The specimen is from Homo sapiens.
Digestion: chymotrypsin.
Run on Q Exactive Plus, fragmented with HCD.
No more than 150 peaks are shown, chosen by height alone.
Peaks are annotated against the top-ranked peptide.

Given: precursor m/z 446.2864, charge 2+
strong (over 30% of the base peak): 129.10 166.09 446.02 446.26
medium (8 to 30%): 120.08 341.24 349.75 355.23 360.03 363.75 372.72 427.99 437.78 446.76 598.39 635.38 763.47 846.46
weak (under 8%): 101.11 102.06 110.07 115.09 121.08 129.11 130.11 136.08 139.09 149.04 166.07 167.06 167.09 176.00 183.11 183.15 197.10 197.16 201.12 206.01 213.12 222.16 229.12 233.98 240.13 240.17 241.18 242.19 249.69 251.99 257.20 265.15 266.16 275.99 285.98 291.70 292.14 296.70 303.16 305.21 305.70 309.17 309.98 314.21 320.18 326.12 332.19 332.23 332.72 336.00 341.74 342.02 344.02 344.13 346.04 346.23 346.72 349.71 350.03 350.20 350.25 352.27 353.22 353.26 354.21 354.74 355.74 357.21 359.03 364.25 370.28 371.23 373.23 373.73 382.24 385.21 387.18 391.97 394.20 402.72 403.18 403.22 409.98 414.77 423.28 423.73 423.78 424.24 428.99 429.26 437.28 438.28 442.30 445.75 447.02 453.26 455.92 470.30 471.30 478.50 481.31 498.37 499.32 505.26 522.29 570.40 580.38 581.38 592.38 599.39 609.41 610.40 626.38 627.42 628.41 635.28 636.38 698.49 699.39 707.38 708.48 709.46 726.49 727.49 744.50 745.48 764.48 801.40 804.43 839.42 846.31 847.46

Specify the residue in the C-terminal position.
Phenylalanine, i.e. F.

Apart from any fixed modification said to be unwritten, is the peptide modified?
None to report.

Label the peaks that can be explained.
166.09 [y1 +F], 265.15 [y2 +V], 522.29 [y4 +KE], 635.38 [y5 +L], 763.47 [y6 +K], 382.24 [y6^2], 257.20 [b2 +KK], 370.28 [b3 +L], 498.37 [b4 +K], 249.69 [b4^2], 627.42 [b5 +E], 314.21 [b5^2], 726.49 [b6 +V], 363.75 [b6^2], 505.26 [y4-NH3], 240.17 [b2-NH3], 352.27 [b3-H2O], 353.26 [b3-NH3], 241.18 [b4-NH3^2], 609.41 [b5-H2O], 305.21 [b5-H2O^2], 305.70 [b5-NH3^2], 708.48 [b6-H2O], 709.46 [b6-NH3], 354.74 [b6-H2O^2], 355.23 [b6-NH3^2], 101.11 [a1], 698.49 [a6], 437.28 [precursor-H2O^2], 437.78 [precursor-NH3^2], 201.12 [int(EV-CO)], 229.12 [int(EV)], 242.19 [int(KL)], 353.22 [int(LKE-H2O)], 357.21 [int(KEV)], 371.23 [int(LKE)], 470.30 [int(LKEV)], 499.32 [int(KLKE)], 102.06 [imm E], 120.08 [imm F], 121.08 [imm F 13C], 167.09 [y1 13C], 266.16 [y2 13C], 355.74 [b6-NH3^2 13C], 364.25 [b6^2 13C], 438.28 [precursor-NH3^2 13C], 471.30 [int(LKEV) 13C], 636.38 [y5 13C], 727.49 [b6 13C], 764.48 [y6 13C]

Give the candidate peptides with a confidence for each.
KKLKEVF (prob. 99%)

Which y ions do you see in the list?
y1, y2, y4, y5 and y6.

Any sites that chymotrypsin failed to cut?
Number missed: 1, directly after L3.